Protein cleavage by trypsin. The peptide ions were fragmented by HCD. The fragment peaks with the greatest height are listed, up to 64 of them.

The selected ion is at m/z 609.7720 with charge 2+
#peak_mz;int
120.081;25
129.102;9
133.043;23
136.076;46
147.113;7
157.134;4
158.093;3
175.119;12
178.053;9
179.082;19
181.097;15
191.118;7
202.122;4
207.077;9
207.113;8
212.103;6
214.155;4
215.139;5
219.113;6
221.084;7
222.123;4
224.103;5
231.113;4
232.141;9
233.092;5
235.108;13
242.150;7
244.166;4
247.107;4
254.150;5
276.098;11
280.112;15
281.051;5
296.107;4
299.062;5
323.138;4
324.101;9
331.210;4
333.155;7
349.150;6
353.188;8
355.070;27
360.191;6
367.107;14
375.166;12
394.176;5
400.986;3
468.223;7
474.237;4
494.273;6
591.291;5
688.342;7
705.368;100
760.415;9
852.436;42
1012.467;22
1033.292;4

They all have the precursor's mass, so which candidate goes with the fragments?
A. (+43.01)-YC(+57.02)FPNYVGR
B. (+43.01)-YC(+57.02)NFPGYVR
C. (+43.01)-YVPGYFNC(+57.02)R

A - (+43.01)-YC(+57.02)FPNYVGR. b and y ions with a match: 10 for A, 6 for B and 3 for C.

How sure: confident, 99%
Ion assignments: Imm-F at 120.08, Imm-C(cam) at 133.04, Imm-Y at 136.08, y_1-NH3 at 158.09, y_1 at 175.12, a_1 at 179.08, b_1 at 207.08, internal PN at 212.10, y_2 at 232.14, y_3 at 331.21, y_6++ at 353.19, b_2 at 367.11, internal PNY at 375.17, internal PNYV at 474.24, y_4 at 494.27, y_5-NH3 at 591.29, y_6-NH3 at 688.34, y_6 at 705.37, y_7 at 852.44, y_8 at 1012.47